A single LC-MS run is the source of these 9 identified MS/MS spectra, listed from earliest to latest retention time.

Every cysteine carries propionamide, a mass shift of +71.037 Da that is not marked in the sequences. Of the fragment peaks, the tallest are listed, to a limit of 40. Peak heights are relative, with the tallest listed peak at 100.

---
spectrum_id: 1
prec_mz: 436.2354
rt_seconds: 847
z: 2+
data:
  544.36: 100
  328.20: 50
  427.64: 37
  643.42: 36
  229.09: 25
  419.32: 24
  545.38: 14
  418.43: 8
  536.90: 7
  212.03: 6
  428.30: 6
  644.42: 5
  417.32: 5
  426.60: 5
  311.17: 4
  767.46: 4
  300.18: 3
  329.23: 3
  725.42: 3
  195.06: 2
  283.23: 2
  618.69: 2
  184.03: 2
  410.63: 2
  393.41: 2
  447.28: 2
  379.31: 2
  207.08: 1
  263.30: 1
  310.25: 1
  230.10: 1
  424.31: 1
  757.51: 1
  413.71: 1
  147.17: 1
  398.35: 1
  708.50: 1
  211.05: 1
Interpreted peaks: 147.17 (y1 +K); 544.36 (y5); 643.42 (y6 +V); 229.09 (b2 +NN); 328.20 (b3 +V); 725.42 (b7); 212.03 (b2-17); 311.17 (b3-17); 300.18 (a3); 427.64 (prec-18^2); 545.38 (y5+i); 644.42 (y6+i)
Proposed peptide: NNVPNSVK - 99%
Elemental formula: C36H62N12O13
Bonds covered: 3 of 7

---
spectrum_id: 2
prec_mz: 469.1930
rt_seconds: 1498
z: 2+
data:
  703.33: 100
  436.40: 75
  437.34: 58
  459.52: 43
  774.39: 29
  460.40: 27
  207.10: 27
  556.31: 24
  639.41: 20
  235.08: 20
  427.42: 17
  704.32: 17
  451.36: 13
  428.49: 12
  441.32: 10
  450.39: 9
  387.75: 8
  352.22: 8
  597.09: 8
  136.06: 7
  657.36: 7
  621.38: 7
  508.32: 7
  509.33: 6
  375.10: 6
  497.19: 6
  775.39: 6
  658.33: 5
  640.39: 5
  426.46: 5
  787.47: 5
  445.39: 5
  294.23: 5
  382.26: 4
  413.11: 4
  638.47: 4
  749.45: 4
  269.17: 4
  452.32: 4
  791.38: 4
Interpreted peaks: 294.23 (y2 +FK); 441.32 (y3 +M(ox)); 556.31 (y4 +D); 703.33 (y5 +M(ox)); 352.22 (y5^2); 774.39 (y6 +A); 387.75 (y6^2); 235.08 (b2 +YA); 382.26 (b3 +M(ox)); 497.19 (b4 +D); 791.38 (b6 +M(ox)F); 207.10 (a2); 704.32 (y5+i); 775.39 (y6+i)
Proposed peptide: YAM(ox)DM(ox)FK - 99%
Elemental formula: C41H60N8O13S2
Bonds covered: 6 of 6

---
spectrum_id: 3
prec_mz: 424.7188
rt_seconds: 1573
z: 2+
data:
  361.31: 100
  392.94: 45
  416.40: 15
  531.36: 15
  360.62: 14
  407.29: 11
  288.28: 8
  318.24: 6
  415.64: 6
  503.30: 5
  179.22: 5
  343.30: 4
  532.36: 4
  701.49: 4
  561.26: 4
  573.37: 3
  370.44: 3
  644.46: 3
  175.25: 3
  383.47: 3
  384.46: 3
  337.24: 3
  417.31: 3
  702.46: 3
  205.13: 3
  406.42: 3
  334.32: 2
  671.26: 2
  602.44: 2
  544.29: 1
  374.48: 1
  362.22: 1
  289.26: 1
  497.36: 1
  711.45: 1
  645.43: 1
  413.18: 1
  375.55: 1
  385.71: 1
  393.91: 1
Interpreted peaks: 175.25 (y1 +R); 288.28 (y2 +I); 417.31 (y3 +E); 531.36 (y4 +N); 644.46 (y5 +L); 701.49 (y6 +G); 205.13 (b2 +M(ox)G); 318.24 (b3 +L); 561.26 (b5 +NE); 532.36 (y4+i); 645.43 (y5+i)
Proposed peptide: M(ox)GLNEIR - 99%
Elemental formula: C34H61N11O12S
Bonds covered: 6 of 6

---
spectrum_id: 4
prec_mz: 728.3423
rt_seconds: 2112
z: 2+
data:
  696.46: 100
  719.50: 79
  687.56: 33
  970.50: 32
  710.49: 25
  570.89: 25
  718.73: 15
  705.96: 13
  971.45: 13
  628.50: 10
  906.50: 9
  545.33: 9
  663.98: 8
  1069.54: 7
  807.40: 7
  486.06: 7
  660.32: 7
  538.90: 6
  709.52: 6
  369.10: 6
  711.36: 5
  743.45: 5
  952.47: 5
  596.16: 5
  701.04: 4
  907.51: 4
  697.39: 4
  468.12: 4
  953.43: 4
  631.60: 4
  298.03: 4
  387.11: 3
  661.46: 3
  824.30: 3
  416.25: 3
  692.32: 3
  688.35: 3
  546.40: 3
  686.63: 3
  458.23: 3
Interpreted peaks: 416.25 (y3 +LRK); 545.33 (y4 +E); 660.32 (y5 +D); 807.40 (y6 +M(ox)); 970.50 (y7 +Y); 1069.54 (y8 +V); 570.89 (y9^2 +A); 628.50 (y10^2 +D); 663.98 (y11^2 +A); 387.11 (b4); 952.47 (y7-18); 298.03 (b3-18); 369.10 (b4-18); 468.12 (b5-18); 458.23 (a5); 719.50 (prec-18^2); 546.40 (y4+i); 661.46 (y5+i); 971.45 (y7+i)
Proposed peptide: EADAVYM(ox)DELRK - 99%
Elemental formula: C61H98N16O23S
Bonds covered: 9 of 11

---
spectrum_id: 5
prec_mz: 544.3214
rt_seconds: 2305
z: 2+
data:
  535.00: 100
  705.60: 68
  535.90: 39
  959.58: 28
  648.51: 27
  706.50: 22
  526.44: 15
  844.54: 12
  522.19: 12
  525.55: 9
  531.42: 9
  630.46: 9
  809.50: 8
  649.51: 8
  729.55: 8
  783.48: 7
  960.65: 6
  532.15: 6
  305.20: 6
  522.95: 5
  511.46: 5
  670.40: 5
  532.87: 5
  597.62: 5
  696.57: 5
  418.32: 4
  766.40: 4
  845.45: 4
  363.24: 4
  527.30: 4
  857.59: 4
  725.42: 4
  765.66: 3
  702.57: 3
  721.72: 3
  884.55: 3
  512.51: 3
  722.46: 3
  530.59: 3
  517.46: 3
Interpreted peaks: 305.20 (y3 +TGK); 418.32 (y4 +I); 531.42 (y5 +I); 630.46 (y6 +V); 729.55 (y7 +V); 844.54 (y8 +D); 959.58 (y9 +D); 670.40 (b6); 783.48 (b7 +I); 884.55 (b8 +T); 766.40 (b7-17); 535.00 (prec-18^2); 845.45 (y8+i); 960.65 (y9+i)
Proposed peptide: KDDVVIITGK - 99%
Elemental formula: C48H86N12O16
Bonds covered: 8 of 9

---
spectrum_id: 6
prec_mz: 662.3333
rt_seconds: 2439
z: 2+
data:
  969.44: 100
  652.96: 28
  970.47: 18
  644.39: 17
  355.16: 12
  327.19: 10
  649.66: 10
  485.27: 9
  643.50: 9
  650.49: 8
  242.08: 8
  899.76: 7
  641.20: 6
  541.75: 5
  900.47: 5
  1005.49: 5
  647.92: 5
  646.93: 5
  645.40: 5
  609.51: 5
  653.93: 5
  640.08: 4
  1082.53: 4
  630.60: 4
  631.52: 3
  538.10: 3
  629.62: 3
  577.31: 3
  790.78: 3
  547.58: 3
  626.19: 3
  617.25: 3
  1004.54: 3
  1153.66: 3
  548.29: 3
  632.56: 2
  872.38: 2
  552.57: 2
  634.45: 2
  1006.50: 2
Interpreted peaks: 872.38 (y7); 969.44 (y8 +P); 485.27 (y8^2); 1082.53 (y9 +L); 541.75 (y9^2); 1153.66 (y10 +A); 242.08 (b3 +VAA); 355.16 (b4 +L); 327.19 (a4); 652.96 (prec-18^2); 970.47 (y8+i)
Proposed peptide: VAALPYDVM(ox)NSK - 90%
Elemental formula: C58H94N14O19S
Bonds covered: 4 of 11

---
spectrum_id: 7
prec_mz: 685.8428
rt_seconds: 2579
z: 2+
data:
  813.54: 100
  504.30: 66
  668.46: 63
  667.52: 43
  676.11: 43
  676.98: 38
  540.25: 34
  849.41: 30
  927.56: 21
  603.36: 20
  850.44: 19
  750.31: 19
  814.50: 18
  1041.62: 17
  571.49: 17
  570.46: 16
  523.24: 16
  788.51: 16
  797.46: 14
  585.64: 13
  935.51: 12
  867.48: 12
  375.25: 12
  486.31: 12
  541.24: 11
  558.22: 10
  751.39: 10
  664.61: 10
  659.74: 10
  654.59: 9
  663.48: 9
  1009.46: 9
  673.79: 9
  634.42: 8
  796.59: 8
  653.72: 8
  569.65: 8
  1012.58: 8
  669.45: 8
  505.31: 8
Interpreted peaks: 375.25 (y3 +VEK); 504.30 (y4 +E); 603.36 (y5 +V); 813.54 (y7 +PL); 927.56 (y8 +N); 1041.62 (y9 +N); 558.22 (b5); 867.48 (b8 +PLV); 486.31 (y4-18); 540.25 (b5-18); 750.31 (b7-18); 849.41 (b8-18); 505.31 (y4+i); 814.50 (y7+i)
Proposed peptide: EAENNPLVEVEK - 99%
Elemental formula: C58H95N15O23
Bonds covered: 6 of 11

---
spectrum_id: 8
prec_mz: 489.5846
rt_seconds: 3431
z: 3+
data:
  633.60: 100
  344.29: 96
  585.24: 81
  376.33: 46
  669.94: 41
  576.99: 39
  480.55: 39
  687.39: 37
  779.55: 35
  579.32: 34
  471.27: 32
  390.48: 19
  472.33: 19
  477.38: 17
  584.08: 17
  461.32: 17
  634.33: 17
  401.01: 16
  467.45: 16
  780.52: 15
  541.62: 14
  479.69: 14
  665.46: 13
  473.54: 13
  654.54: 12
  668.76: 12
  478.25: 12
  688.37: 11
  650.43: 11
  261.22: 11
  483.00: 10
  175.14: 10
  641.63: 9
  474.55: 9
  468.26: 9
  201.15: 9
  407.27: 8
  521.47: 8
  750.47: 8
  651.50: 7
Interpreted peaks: 175.14 (y1 +R); 521.47 (y4 +SMK); 261.22 (y4^2); 650.43 (y5 +E); 407.27 (y6^2 +Y); 576.99 (y9^2 +PEI); 634.33 (y10^2 +D); 669.94 (y11^2 +A); 654.54 (b6)
Proposed peptide: KADPEIYESMKR - 90%
Elemental formula: C63H103N17O21S
Bonds covered: 7 of 11

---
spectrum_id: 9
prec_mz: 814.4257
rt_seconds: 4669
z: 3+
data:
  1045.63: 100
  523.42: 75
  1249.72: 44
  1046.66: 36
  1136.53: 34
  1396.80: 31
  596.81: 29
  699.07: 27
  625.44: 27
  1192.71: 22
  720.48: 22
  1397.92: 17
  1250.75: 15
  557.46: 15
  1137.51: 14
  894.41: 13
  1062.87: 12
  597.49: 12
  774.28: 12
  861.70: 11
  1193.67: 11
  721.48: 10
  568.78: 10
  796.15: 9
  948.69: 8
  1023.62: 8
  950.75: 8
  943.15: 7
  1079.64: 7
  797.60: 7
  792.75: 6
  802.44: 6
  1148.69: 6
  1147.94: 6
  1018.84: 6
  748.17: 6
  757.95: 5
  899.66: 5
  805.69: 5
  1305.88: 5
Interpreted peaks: 557.46 (y5); 720.48 (y6 +Y); 948.69 (y8 +EV); 1045.63 (y9 +P); 523.42 (y9^2); 596.81 (y10^2 +F); 1305.88 (y11 +L); 774.28 (y13^2 +EI); 1062.87 (y18^2); 894.41 (b8); 1023.62 (b9 +E); 568.78 (b10^2 +I); 1249.72 (b11 +L); 625.44 (b11^2); 1396.80 (b12 +F); 699.07 (b12^2); 861.70 (b15^2 +PEV); 943.15 (b16^2 +Y); 802.44 (y7-17); 1136.53 (y19^2 or b10); 1192.71 (y10 or y20^2); 721.48 (y6+i); 1046.66 (y9+i); 1250.75 (b11+i); 1397.92 (b12+i)
Proposed peptide: GIFYNDAIEILFPEVYPEAIK - 90%
Elemental formula: C118H173N23O33
Bonds covered: 9 of 20

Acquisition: Taxon: Clostridioides difficile 630. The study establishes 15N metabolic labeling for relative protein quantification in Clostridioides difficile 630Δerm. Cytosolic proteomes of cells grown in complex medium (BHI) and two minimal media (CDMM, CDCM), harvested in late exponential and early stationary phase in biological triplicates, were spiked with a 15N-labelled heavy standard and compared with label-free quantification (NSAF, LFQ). Cytosolic protein from sonicated cells, 14N sample mixed 1:1 with 15N heavy standard, SDS-PAGE with 10 gel slices, in-gel trypsin digestion, iRT peptides; nanoLC C18 80 min gradient, LTQ Orbitrap Velos Pro, top-20 DDA. Sample conditions: strain: 630Δerm; material: cells; extract: cytosolic protein fraction; medium: brain heart infusion (BHI) complex medium; time: late exponential phase; internal standard: 15N-labelled cells grown on 15N-CDCM. Enzyme: trypsin. Instrument used: LTQ Orbitrap Velos. Fragmentation used: CID. Low-resolution MS/MS; allow 0.5 m/z on fragment masses.